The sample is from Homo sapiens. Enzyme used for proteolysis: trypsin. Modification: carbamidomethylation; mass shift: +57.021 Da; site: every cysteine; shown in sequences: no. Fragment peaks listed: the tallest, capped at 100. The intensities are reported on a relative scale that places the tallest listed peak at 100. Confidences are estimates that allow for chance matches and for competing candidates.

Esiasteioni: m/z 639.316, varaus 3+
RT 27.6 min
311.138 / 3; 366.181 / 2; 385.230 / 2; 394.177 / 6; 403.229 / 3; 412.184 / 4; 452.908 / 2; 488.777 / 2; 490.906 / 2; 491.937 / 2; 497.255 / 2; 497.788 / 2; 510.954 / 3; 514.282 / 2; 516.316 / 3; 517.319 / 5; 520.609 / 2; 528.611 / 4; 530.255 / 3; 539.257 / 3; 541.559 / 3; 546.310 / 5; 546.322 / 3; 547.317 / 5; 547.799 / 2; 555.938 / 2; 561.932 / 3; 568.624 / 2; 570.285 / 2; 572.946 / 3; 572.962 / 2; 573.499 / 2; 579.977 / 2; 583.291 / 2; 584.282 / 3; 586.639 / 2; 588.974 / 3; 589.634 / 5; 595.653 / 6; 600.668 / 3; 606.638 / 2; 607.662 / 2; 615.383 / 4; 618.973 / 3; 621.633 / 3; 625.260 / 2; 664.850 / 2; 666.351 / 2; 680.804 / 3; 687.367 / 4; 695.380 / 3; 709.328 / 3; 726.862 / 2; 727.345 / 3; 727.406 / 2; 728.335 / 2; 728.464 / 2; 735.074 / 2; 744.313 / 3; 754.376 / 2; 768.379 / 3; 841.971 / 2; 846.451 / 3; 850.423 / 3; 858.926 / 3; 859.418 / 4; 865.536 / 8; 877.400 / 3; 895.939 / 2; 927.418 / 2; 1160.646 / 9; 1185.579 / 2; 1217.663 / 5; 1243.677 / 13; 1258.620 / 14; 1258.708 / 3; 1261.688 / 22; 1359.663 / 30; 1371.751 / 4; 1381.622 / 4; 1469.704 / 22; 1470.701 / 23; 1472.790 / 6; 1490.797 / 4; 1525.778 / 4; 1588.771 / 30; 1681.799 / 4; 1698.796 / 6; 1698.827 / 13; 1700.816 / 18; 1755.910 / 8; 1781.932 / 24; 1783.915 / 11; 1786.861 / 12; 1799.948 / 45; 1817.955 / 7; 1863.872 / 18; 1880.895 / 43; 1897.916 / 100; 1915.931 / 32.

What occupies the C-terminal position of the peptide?
Lysine, symbol K.

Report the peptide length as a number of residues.
Length: 16 residues.

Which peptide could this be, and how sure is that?
- QAQTQTS[Phospho]PEHLVLQQK (confidence 98%)

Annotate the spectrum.
b3-17 311.138
y3 403.229
b4-17 412.184
y8-18^2 488.777
y8^2 497.788
y4 516.316
b5-18 539.257
y9^2 546.310
y14^3 572.946
y5 615.383
y12-98^2 695.380
b7-98 727.345
y6 728.464
y14^2 858.926
y7 865.536
y10-98 1160.646
y10 1258.620
y11-98 1261.688
y11 1359.663
y12-18 1469.704
y12-17 1470.701
y13-98 1490.797
y13 1588.771
y14-18 1698.827
prec 1915.931